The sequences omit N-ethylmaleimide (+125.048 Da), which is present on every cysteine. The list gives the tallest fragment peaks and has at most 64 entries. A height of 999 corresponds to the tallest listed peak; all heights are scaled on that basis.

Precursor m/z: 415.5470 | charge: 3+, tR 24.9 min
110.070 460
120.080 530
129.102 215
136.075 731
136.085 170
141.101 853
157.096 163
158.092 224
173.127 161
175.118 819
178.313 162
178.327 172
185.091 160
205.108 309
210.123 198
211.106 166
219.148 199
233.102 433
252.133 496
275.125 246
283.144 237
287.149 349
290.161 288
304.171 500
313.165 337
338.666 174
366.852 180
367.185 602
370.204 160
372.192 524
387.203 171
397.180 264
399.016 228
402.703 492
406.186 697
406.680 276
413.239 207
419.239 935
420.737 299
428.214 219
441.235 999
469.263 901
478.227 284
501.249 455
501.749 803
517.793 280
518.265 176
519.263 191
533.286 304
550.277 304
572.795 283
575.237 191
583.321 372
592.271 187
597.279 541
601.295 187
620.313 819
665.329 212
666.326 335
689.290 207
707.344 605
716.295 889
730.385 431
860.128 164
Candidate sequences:
#1 FRHPSSNPFR, probability 0.99
Calculated monoisotopic mass: 1243.6210 Da | Precursor mass error: -1.5 ppm | Share of listed intensity explained: 30% | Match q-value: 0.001 | Precursor neutral mass: 1243.619 Da
Explained peaks:
110.070 460 Imm-H
120.080 530 Imm-F
129.102 215 n/a
136.075 731 n/a
136.085 170 n/a
141.101 853 n/a
157.096 163 n/a
158.092 224 y1-NH3
173.127 161 n/a
175.118 819 y1
178.313 162 n/a
178.327 172 n/a
185.091 160 n/a
205.108 309 n/a
210.123 198 y3^2
211.106 166 n/a
219.148 199 n/a
233.102 433 n/a
252.133 496 n/a
275.125 246 n/a
283.144 237 n/a
287.149 349 b2-NH3
290.161 288 n/a
304.171 500 n/a
313.165 337 b5^2
338.666 174 n/a
366.852 180 n/a
367.185 602 n/a
370.204 160 n/a
372.192 524 n/a
387.203 171 n/a
397.180 264 n/a
399.016 228 n/a
402.703 492 y7^2
406.186 697 n/a
406.680 276 n/a
413.239 207 a3
419.239 935 y3
420.737 299 n/a
428.214 219 n/a
441.235 999 b3
469.263 901 n/a
478.227 284 n/a
501.249 455 n/a
501.749 803 n/a
517.793 280 n/a
518.265 176 n/a
519.263 191 n/a
533.286 304 y4
550.277 304 n/a
572.795 283 n/a
575.237 191 n/a
583.321 372 n/a
592.271 187 n/a
597.279 541 n/a
601.295 187 n/a
620.313 819 y5
665.329 212 n/a
666.326 335 n/a
689.290 207 n/a
707.344 605 y6
716.295 889 n/a
730.385 431 n/a
860.128 164 n/a

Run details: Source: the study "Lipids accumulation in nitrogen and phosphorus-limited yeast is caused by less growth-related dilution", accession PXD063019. The study's record names Yarrowia lipolytica and Rhodotorula toruloides. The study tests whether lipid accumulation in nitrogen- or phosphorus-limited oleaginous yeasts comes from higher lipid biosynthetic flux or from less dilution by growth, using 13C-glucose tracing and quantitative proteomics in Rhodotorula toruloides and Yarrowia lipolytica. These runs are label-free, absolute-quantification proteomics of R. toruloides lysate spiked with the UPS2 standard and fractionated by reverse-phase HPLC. Cleaved with trypsin. Frag. method: HCD.